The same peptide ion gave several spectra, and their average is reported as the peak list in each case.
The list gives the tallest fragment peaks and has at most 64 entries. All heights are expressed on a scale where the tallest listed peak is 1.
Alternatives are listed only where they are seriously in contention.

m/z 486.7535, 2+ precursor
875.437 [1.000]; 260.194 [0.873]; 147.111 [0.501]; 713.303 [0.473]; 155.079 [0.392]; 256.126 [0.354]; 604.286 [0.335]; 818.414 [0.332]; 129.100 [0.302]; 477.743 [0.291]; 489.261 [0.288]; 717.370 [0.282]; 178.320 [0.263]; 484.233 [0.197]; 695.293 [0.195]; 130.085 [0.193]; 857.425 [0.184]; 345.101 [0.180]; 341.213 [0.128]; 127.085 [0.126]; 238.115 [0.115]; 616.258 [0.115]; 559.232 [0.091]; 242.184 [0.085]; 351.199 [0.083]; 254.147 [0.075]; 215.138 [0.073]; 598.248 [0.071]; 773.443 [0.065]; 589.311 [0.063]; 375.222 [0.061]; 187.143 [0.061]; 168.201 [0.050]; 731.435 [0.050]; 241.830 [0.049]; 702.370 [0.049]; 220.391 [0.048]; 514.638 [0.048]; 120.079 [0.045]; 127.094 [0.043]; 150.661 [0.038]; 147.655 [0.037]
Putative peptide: PGTIDNDIK, 0.99
Modifications: none
Molecular formula: C41H69N11O16
Monoisotopic mass: 971.4924 Da
Share of listed intensity explained: 84%
Stretches of unproven order: none
Matched peaks:
y1	147.11
y2	260.19
y3	375.22
y4	489.26
y5	604.29
y6	717.37
y7	818.41
y8	875.44
b2	155.08
b3	256.13
b5	484.23
b7	713.30
y1-H2O	129.10
y1-NH3	130.09
y2-H2O	242.18
y8-H2O	857.43
b3-H2O	238.12
b4-H2O	351.20
b7-H2O	695.29
a2	127.09
precursor-H2O++	477.74
int(TI-CO)	187.14
int(TI)	215.14
int(DND)	345.10

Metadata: The sample comes from Escherichia coli. The method of fragmentation was HCD.